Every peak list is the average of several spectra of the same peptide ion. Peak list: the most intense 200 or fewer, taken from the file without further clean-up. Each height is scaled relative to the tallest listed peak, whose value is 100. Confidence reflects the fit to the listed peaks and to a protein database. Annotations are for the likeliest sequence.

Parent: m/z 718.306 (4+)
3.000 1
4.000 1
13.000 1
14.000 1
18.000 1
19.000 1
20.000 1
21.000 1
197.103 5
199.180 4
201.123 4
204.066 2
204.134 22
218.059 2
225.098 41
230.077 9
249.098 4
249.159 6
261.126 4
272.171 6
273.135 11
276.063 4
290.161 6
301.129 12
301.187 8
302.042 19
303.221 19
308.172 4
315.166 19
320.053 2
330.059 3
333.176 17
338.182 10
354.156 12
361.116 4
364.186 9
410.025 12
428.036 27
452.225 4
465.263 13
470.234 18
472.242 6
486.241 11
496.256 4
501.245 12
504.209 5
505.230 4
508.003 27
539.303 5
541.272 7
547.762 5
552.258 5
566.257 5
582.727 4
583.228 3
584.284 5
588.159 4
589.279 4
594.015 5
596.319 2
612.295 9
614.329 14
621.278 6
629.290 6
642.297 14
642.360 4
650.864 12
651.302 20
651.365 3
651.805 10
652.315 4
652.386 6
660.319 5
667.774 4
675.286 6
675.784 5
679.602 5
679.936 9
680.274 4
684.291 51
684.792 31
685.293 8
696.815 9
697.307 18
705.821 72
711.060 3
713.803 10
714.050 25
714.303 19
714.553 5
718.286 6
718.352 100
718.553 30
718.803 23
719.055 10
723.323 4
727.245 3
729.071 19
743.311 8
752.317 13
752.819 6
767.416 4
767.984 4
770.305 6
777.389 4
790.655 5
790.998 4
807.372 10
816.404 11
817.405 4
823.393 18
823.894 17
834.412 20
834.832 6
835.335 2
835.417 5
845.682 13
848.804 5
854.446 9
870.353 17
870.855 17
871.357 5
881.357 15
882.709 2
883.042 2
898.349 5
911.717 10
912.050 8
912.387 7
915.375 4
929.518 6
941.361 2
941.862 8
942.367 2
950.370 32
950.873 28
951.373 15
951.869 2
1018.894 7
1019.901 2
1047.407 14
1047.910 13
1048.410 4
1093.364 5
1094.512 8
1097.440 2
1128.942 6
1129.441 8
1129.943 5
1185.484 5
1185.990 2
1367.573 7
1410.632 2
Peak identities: 204.134: y2; 333.176: y3; 470.234: y4; 541.272: y5; 807.372: y7; 1367.573: y11; 684.291: y11^2+; 834.832: y14^2+; 870.353: y15^2+; 950.370: y16^2+; 1018.894: y17^2+; 679.602: y17^3+; 1047.407: y18^2+; 1128.942: y19^2+; 1185.484: y20^2+; 790.655: y20^3+; 882.709: y22^3+; 911.717: y23^3+; 225.098: b2; 338.182: b3; 501.245: b4; 614.329: b5; 777.389: b6; 834.412: b7; 486.241: b8^2+; 566.257: b9^2+; 752.317: b13^2+; 315.166: y3-H2O; 452.225: y4-H2O; 660.319: y6-H2O; 675.286: y11-H2O^2+; 941.361: y16-H2O^2+; 941.862: y16-NH3^2+; 596.319: b5-H2O; 816.404: b7-H2O; 743.311: b13-H2O^2+; 197.103: a2; 713.803: precursor-H2O^4+; 714.050: precursor-NH3^4+; 201.123: int SL; 276.063: int DC[Carbamidomethyl]; 361.116: int C[Carbamidomethyl]AE; 364.186: int SLY; 675.784: y11-H2O^2+ iso1; 679.936: y17^3+ iso1; 680.274: y17^3+ iso2; 684.792: y11^2+ iso1; 685.293: y11^2+ iso2; 714.303: precursor-NH3^4+ iso1; 714.553: precursor-NH3^4+ iso2; 752.819: b13^2+ iso1; 790.998: y20^3+ iso1; 817.405: b7-H2O iso1; 835.335: y14^2+ iso1; 835.417: b7 iso1; 870.855: y15^2+ iso1; 871.357: y15^2+ iso2; 883.042: y22^3+ iso1; 912.050: y23^3+ iso1; 912.387: y23^3+ iso2; 942.367: y16-NH3^2+ iso1; 950.873: y16^2+ iso1; 951.373: y16^2+ iso2; 951.869: y16^2+ iso3; 1047.910: y18^2+ iso1; 1048.410: y18^2+ iso2; 1129.441: y19^2+ iso1; 1129.943: y19^2+ iso2; 1185.990: y20^2+ iso1
Candidate: HSLYLYGHC[Carbamidomethyl]AEGDC[Carbamidomethyl]REDEHAHEGK (secure, 99%)
PTMs: carbamidomethylation on C9 and carbamidomethylation on C14
Explained intensity: 48%
Residues the ladder does not order: E11-D13, C14-D17, E18-H19, G23-K24

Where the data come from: The sample was sourced from Escherichia coli. Fragmented by HCD.